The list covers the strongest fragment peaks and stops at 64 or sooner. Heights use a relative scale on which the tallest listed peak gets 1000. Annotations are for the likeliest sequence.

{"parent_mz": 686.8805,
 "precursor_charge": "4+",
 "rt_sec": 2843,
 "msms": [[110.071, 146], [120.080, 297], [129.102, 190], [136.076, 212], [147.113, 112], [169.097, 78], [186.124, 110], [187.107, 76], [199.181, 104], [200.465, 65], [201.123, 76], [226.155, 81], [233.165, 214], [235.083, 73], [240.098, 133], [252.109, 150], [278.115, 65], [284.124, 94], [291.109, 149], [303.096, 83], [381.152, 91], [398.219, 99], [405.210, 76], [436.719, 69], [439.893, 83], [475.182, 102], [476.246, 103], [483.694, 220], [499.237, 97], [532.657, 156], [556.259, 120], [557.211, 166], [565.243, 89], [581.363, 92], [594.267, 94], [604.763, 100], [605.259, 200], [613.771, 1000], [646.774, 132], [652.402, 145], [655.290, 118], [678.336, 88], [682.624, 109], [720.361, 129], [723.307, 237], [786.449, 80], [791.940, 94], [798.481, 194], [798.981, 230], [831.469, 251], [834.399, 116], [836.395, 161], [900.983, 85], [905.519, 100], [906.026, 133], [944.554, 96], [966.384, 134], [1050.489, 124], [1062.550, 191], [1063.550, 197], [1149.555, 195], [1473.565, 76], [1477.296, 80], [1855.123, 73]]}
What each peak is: 147.113 y1 +K; 405.210 y4 +SGN; 476.246 y5 +A; 831.469 y8 +GLK[Carbamidomethyl]; 944.554 y9 +L; 798.481 y15(2+); 532.657 y15(3+); 905.519 y17(2+) +DV; 252.109 b2 +NH; 381.152 b3 +E; 594.267 b5 +NV; 723.307 b6 +E; 836.395 b7 +L; 1050.489 b9 +VD; 1149.555 b10 +V; 900.983 b16(2+); 129.102 y1-H2O; 235.083 b2-NH3; 682.624 prec-NH3(4+); 581.363 internal PKELL; 652.402 internal PKELLA; 110.071 immonium H; 798.981 y15(2+) 13C; 906.026 y17(2+) 13C
Rank 1: NHENVELVDVPKELLALGLK[Carbamidomethyl]ASGNK
Probability correct: 0.70
Neutral mass: 2743.493 Da

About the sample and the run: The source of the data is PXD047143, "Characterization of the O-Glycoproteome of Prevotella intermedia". Sample origin: Prevotella intermedia ATCC 25611 = DSM 20706. Protease for the digest: trypsin. Which instrument? Orbitrap Fusion Lumos.